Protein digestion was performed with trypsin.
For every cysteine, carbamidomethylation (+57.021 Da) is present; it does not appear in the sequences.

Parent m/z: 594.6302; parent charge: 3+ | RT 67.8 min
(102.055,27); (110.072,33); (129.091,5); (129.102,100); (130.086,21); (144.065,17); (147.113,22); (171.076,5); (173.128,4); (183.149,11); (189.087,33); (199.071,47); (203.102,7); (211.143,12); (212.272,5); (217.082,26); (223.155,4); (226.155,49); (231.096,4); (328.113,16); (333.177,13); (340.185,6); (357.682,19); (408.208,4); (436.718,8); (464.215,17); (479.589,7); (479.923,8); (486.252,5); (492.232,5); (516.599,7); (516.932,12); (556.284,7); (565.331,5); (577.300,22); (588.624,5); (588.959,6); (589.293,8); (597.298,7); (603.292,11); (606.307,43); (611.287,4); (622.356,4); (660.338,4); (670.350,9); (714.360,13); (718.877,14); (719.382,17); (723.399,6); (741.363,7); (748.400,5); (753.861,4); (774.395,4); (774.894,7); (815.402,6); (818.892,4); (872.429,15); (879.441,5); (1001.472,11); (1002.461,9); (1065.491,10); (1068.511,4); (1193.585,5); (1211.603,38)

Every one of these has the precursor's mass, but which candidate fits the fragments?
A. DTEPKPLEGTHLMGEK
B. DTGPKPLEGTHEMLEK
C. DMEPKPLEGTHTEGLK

A; DTEPKPLEGTHLMGEK.

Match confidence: very high
Fragment ions: 147.113: y1, 333.177: y3, 464.215: y4, 577.300: y5, 714.360: y6, 357.682: y6 2+, 815.402: y7, 408.208: y7 2+, 872.429: y8, 436.718: y8 2+, 1001.472: y9, 1211.603: y11, 606.307: y11 2+, 670.350: y12 2+, 718.877: y13 2+, 479.589: y13 3+, 556.284: y15 3+, 217.082: b2, 1068.511: b10, 603.292: b11 2+, 753.861: b14 2+, 129.102: y1-H2O, 130.086: y1-NH3, 492.232: y9-H2O 2+, 1193.585: y11-H2O, 597.298: y11-H2O 2+, 774.395: y14-H2O 2+, 774.894: y14-NH3 2+, 199.071: b2-H2O, 328.113: b3-H2O, 189.087: a2, 588.624: precursor-H2O 3+, 588.959: precursor-NH3 3+, 183.149: internal PL-CO, 203.102: internal TE-CO, 211.143: internal PL, 226.155: internal PK, 231.096: internal TE, 340.185: internal PLE, 565.331: internal PKPLE, 622.356: internal PKPLEG, 102.055: imm E, 110.072: imm H, 479.923: y13 3+ 13C, 589.293: precursor-NH3 3+ 13C, 719.382: y13 2+ 13C